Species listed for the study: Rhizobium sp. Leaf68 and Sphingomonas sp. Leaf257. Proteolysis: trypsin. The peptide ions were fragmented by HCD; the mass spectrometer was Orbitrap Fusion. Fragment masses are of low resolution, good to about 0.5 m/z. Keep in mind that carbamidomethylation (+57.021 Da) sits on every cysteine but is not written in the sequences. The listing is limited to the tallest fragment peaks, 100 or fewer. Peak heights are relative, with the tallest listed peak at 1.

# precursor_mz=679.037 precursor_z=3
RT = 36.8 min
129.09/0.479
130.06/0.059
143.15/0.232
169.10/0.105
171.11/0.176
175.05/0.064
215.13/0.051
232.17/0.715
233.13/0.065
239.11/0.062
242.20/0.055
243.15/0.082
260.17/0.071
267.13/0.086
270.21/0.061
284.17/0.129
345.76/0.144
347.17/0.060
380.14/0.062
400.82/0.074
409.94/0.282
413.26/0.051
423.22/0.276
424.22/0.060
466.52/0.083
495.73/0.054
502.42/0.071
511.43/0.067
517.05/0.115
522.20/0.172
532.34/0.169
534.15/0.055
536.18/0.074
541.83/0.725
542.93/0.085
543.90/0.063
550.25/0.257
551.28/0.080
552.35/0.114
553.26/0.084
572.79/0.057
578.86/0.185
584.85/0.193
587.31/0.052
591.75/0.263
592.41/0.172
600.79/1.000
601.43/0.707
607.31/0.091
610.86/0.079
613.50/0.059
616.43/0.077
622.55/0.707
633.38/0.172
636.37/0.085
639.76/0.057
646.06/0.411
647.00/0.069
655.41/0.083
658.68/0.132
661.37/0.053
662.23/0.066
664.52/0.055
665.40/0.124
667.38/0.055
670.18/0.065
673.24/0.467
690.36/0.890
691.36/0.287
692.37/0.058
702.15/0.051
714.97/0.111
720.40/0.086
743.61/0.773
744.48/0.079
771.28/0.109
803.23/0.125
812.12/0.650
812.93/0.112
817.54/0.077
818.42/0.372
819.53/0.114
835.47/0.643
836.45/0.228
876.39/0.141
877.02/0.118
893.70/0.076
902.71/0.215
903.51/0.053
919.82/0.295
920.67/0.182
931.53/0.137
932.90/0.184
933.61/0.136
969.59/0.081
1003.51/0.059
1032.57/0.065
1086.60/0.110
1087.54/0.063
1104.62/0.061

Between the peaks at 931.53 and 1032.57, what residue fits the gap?
Delta = 101.04; match: threonine (T) (residue mass 101.05).

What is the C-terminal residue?
Residue: arginine (R).

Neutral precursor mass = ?
2034.089 Da, from (m/z − 1.00728) × 3.

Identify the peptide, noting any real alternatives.
AVLEHGLDPATIKGTGKDGR (very strong)

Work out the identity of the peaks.
143.15 a2, 171.11 b2, 175.05 y1, 215.13 y2-NH3, 232.17 y2, 284.17 b3, 345.76 y7 2+, 347.17 y3, 409.94 y8 2+, 413.26 b4, 502.42 b10 2+, 517.05 y10 2+, 532.34 y5, 541.83 y16 3+, 550.25 b5, 551.28 b5 M+1, 552.35 y11 2+, 584.85 y17 3+, 600.79 y12 2+, 607.31 b6, 622.55 y18 3+, 633.38 y6, 658.68 y13 2+, 690.36 y7, 691.36 y7 M+1, 702.15 b14 2+, 714.97 y14 2+, 720.40 b7, 743.61 y15 2+, 812.12 y16 2+, 818.42 y8, 819.53 y8 M+1, 835.47 b8, 836.45 b8 M+1, 876.39 y17 2+, 902.71 b18 2+, 931.53 y9, 932.90 y18 2+, 1003.51 b10, 1032.57 y10, 1086.60 b11-H2O or y11-NH3, 1104.62 b11